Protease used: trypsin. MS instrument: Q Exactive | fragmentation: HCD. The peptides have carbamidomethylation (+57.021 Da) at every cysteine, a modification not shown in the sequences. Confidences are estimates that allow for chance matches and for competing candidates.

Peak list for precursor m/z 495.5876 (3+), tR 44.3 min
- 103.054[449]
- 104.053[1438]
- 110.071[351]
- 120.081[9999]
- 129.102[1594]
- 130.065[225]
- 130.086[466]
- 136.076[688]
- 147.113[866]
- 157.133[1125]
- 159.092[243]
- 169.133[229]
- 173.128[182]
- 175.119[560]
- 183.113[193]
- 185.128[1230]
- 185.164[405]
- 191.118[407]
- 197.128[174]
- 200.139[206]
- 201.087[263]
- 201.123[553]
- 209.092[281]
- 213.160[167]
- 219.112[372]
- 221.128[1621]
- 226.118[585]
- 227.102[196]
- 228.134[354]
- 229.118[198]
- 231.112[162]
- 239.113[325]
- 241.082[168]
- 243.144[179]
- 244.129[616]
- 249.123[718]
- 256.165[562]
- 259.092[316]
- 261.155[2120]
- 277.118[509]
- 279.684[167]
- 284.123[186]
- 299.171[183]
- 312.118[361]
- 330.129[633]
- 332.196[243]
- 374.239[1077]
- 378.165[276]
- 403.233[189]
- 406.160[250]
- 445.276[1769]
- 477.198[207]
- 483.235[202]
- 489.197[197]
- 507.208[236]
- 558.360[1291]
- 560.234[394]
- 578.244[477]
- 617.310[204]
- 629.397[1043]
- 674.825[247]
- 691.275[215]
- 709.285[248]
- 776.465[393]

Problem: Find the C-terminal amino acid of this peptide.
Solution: Lysine, i.e. K.

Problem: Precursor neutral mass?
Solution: Using (m/z − 1.00728) × 3, the mass is 1483.741 Da.

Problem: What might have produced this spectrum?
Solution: {"TFEEAMFALALNK": "high"}

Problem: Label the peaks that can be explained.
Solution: 104.053 = imm M, 120.081 = imm F, 129.102 = y1-H2O, 130.086 = y1-NH3, 147.113 = y1, 157.133 = internal AL-CO, 185.128 = internal AL, 191.118 = internal FA-CO, 200.139 = internal LN-CO, 201.087 = internal EA, 219.112 = internal FA, 221.128 = a2, 228.134 = internal LN, 231.112 = b2-H2O, 241.082 = internal EE-H2O, 243.144 = y2-H2O, 244.129 = y2-NH3, 249.123 = b2, 256.165 = internal ALA, 259.092 = internal EE, 261.155 = y2, 277.118 = internal FE, 279.684 = y5^2, 299.171 = internal ALN, 312.118 = internal EEA-H2O, 330.129 = internal EEA, 332.196 = internal FAL, 374.239 = y3, 378.165 = b3, 403.233 = internal FALA, 406.160 = internal FEE, 445.276 = y4, 477.198 = internal FEEA, 489.197 = b4-H2O, 507.208 = b4, 558.360 = y5, 560.234 = b5-H2O, 578.244 = b5, 629.397 = y6, 691.275 = b6-H2O, 709.285 = b6, 776.465 = y7

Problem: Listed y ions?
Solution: y1, y2, y3, y4, y5, y6 and y7.

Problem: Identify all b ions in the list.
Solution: b2, b3, b4, b5 and b6.

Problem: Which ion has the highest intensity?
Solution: The signal at m/z 120.081 is annotated imm F: the immonium ion of phenylalanine.

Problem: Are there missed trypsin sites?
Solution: None present.